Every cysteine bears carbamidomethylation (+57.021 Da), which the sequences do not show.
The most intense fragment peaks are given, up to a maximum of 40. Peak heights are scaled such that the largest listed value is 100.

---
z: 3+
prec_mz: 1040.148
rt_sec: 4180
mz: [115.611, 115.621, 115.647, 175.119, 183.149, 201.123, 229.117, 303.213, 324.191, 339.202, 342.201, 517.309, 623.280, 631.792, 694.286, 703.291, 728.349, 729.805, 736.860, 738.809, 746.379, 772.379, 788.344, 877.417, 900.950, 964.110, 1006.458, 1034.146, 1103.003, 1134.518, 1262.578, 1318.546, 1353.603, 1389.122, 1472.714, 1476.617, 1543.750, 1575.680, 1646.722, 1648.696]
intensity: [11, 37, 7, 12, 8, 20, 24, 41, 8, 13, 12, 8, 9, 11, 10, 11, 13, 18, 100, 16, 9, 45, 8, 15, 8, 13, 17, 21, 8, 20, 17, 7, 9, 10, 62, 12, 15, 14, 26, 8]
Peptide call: EVLADEEKECDSAVAPIQQEMNDVDKR, probability 99%
Intensity explained: 90%
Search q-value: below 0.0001
Neutral mass: 3117.422 Da
Fragment ions: y1 at 175.119, y2 at 303.213, y4 at 517.309, y6 at 746.379, y7 at 877.417, y8 at 1006.458, y9 at 1134.518, y10 at 1262.578, y10++ at 631.792, y12 at 1472.714, y12++ at 736.860, y13 at 1543.750, y13++ at 772.379, y16++ at 900.950, y19++ at 1103.003, y23++ at 1353.603, y24++ at 1389.122, y25+++ at 964.110, b2 at 229.117, b3 at 342.201, b11 at 1318.546, b12++ at 703.291, b13 at 1476.617, b13++ at 738.809, b14 at 1575.680, b14++ at 788.344, b15 at 1646.722, y10-NH3++ at 623.280, y12-NH3++ at 728.349, b3-H2O at 324.191, b12-H2O++ at 694.286, b13-H2O++ at 729.805, a2 at 201.123, p-H2O+++ at 1034.146, internal PIQ at 339.202

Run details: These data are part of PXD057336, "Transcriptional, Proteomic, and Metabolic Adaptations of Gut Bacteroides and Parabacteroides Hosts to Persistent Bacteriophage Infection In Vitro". Enzymatic digestion was performed using trypsin. Acquired on Orbitrap Exploris 480 with HCD.